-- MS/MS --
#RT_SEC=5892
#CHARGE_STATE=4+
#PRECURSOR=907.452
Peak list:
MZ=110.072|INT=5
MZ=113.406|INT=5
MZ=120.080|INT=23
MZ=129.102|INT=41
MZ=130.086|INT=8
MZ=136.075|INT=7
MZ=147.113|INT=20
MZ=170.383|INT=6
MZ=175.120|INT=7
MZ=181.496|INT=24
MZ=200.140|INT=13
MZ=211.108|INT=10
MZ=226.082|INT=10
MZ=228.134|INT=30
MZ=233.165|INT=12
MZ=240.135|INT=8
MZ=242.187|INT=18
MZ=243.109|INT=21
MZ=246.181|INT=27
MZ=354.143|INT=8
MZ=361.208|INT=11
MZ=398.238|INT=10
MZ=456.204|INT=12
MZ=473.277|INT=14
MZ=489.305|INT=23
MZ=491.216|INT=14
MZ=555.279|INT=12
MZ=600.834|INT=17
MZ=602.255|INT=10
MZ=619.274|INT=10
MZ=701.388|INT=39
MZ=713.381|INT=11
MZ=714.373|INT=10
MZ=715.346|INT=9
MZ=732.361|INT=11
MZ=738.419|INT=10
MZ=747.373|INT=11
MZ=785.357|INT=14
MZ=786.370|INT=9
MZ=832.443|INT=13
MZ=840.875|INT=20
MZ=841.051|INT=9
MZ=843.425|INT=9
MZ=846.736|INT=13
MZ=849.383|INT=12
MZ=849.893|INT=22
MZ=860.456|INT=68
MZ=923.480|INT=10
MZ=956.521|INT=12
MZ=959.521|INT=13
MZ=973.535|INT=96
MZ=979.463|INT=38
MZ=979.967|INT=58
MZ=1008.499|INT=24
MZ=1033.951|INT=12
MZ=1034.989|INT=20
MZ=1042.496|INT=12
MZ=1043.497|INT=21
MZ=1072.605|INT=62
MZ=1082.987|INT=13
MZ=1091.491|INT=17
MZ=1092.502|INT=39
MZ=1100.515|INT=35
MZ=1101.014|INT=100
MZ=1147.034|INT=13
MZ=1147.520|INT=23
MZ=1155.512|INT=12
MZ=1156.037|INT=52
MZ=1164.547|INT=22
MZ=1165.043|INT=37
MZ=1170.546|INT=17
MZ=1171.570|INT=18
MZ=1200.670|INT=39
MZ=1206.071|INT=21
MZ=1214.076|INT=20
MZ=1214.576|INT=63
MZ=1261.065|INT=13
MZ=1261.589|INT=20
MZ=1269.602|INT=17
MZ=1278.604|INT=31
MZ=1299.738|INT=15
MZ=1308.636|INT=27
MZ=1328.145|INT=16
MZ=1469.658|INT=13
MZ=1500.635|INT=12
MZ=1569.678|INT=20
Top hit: IKQLDDFLVQVQNQFLQTC[+57.0215]HYSGYPDKDVK
Assignment confidence: firm, 99%
Next best: none close
Chemical formula: C163H248N42O50S; Share of listed intensity explained: 61%; Backbone bonds with an ion: 20 of 29; Protein match: Formin FRM1 (FRM1, S8F5G6); Residues: 4922-4951; Precursor neutral mass: 3625.779 Da; Order taken from the database: I1-K2, Q3-D6, F15-L16, T18-C19, S22-Y24, P25-D26
What each peak is:
imm(H): 110.072
imm(F): 120.080
y1-H2O: 129.102
y1-NH3: 130.086
imm(Y): 136.075
y1: 147.113
VQ-CO internal: 200.140
VQ internal: 228.134
b4-H2O++: 233.165
b2: 242.187
QN internal: 243.109
y2: 246.181
y3: 361.208
y4: 489.305
LDDF internal: 491.216
PDKDV internal: 555.279
b10++: 600.834
y6: 701.388
b6: 713.381
y13++: 785.357
y14-NH3++: 840.875
b7-NH3: 843.425
y14++: 849.383
b7: 860.456
b8-NH3: 956.521
b8: 973.535
y16++: 979.463
y16++ iso1: 979.967
y9: 1008.499
y17-NH3++: 1034.989
y17++: 1043.497
b9: 1072.605
y18-H2O++: 1091.491
y18++: 1100.515
y19-NH3++: 1156.037
y19++: 1164.547
y19++ iso1: 1165.043
y10: 1171.570
b10: 1200.670
y20++: 1214.076
y21-NH3++: 1269.602
b11: 1299.738
y11: 1308.636
y13: 1569.678

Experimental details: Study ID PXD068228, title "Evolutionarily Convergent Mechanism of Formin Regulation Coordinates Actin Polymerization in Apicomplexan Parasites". Sample from Toxoplasma gondii ME49. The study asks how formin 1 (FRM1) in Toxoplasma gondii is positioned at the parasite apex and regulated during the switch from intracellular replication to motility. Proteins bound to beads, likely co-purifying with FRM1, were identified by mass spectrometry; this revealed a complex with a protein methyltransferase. Recorded for this sample: strain: ME49; extract: in-gel tryptic digest. Digest: trypsin. The measurements were made on Orbitrap Eclipse.